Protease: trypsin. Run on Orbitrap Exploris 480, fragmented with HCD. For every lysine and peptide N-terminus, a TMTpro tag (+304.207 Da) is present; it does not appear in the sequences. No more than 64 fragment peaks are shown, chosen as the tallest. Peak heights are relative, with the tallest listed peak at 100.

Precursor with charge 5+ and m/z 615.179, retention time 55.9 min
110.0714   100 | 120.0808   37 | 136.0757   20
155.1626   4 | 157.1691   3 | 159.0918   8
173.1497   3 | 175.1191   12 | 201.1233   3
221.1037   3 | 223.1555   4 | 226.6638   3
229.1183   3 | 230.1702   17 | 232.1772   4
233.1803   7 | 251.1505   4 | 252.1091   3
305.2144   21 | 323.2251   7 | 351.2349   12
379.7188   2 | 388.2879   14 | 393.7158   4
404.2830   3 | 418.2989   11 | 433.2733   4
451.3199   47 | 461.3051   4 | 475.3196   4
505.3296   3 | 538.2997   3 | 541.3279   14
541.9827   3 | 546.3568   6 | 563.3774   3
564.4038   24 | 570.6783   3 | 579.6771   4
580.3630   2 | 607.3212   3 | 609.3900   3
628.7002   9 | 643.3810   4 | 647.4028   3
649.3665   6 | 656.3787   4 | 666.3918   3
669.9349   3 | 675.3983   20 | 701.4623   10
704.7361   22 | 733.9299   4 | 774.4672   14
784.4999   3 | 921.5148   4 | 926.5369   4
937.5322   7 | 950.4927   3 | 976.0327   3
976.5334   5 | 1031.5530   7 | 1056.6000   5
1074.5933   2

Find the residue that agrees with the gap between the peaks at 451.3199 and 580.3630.
gap=129.0431; residue=glutamate (E); residue mass=129.0426

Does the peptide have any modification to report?
None.

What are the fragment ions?
y1 = 451.3199, y2 = 580.3630, y4++ = 563.3774, y6++ = 669.9349, b1 = 418.2989, b2 = 475.3196, b3 = 546.3568, b4 = 675.3983, b5 = 774.4672, b6 = 937.5322, b7 = 1074.5933, a4 = 647.4028, EV-CO internal = 201.1233, EV internal = 229.1183, HN internal = 252.1091, H immonium = 110.0714, Y immonium = 136.0757, tag ion = 305.2144

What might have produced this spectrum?
IGAEVYHNLKNVIKEK
Estimated confidence: firm
Other candidates: none in contention

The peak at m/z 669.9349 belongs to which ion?
m/z 669.9349 is y6++: the last 6 residues (NVIKEK), charge 2+.